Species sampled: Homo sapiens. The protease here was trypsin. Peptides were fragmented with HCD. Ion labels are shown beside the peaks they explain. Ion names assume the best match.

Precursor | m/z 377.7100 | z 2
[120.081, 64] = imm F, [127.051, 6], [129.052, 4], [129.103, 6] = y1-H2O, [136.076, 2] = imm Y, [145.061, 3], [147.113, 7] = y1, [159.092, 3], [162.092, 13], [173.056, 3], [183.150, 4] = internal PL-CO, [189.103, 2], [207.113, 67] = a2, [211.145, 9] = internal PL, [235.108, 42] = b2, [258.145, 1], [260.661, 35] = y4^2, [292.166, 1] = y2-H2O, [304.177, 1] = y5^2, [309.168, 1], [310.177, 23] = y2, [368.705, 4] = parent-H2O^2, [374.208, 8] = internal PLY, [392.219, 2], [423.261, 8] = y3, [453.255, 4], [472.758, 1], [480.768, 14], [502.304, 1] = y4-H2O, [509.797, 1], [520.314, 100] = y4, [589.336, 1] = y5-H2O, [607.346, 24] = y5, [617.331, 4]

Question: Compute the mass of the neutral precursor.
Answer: Evaluating 2 × (m/z − 1.00728) gives 753.405 Da.

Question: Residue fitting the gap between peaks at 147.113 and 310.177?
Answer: The two peaks differ by 163.064; this matches tyrosine (Y), residue mass 163.063.

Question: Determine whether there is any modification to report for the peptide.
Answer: Nope.

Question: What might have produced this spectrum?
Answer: FSPLYK - 99%